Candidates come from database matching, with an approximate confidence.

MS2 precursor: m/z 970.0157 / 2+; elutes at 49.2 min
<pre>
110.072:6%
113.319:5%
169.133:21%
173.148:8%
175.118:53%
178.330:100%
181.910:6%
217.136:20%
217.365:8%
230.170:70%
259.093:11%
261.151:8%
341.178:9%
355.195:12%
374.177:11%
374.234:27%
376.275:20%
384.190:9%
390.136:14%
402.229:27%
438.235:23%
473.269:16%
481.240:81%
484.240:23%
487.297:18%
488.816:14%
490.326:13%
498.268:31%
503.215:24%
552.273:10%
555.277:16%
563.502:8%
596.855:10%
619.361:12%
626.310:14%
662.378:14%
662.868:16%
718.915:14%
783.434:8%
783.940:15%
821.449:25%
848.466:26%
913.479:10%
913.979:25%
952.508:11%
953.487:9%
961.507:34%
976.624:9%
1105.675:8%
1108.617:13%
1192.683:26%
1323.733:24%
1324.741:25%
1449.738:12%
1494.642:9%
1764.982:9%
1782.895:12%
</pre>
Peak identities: y1 = 376.275 | y2 = 490.326 | y3 = 619.361 | y4 = 976.624 | y5 = 1105.675 | y6 = 1192.683 | y6++ = 596.855 | y7 = 1323.733 | y7++ = 662.378 | y8++ = 718.915 | y9++ = 783.434 | y11++ = 913.479 | b3 = 374.177 | b4 = 503.215 | b10 = 1449.738 | a2 = 217.136 | p-NH3++ = 961.507 | MEE internal = 390.136 | tag ion = 230.170 | y9++ 13C = 783.940 | y7 13C = 1324.741
Sequence: LMEEIMSEK[+229.1629]ENK[+229.1629]
Confidence: 0.99
Calculated mass: 1938.0208 Da
Error: -2.0 ppm
Species: Homo sapiens
Measured neutral mass: 1938.017 Da
Order not fixed by the main ion series: M2-E3

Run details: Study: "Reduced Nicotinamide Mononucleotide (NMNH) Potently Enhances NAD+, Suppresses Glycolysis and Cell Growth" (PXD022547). The analysed material came from Homo sapiens. Peptides were generated by digestion with trypsin. Spectra were acquired by HCD fragmentation; the instrument was Orbitrap Fusion Lumos.